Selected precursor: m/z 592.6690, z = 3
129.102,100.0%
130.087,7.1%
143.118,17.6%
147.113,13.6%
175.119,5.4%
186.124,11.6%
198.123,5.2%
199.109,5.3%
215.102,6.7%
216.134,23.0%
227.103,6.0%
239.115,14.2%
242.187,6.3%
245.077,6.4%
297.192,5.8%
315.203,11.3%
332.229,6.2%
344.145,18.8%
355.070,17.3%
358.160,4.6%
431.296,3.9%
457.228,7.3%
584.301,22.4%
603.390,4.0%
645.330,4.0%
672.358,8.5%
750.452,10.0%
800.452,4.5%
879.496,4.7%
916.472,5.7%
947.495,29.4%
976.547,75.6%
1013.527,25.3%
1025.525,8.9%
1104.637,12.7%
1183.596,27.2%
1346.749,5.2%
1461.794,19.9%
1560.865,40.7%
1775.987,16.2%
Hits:
* SKVDELKPEFTAVGKK | 0.99
Mods: none
Elemental formula: C80H134N20O25
Explained intensity: 70%
Cleavages seen: 9 of 15
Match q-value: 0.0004
Organism: Verticillium dahliae
Neutral mass: 1774.985 Da
Residues the ladder does not order: S1-K2, D4-L6, F10-A12, G14-K15
Interpreted peaks: 129.102 y1-H2O, 130.087 y1-NH3, 147.113 y1, 186.124 int GK, 198.123 b2-H2O, 199.109 b2-NH3, 215.102 int VD, 216.134 b2, 227.103 int PE, 242.187 int LK, 245.077 int DE, 297.192 b3-H2O, 315.203 b3, 332.229 y3, 344.145 int VDE, 358.160 int DEL, 431.296 y4, 457.228 int VDEL, 672.358 b6, 750.452 y7, 800.452 b7, 879.496 y8, 976.547 y9, 1104.637 y10, 1461.794 y13, 1560.865 y14, 1775.987 p

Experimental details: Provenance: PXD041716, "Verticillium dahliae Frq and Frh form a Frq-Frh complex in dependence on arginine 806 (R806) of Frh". Sample from Verticillium dahliae JR2. Recorded for this sample: strain: JR2; material: mycelium; medium: simulated xylem medium; time: 2 days; extract: GFP pull-down eluate. The protease used was trypsin. The peptides were measured on Q Exactive HF. The software merged each recognised isotope cluster into one peak at charge 1.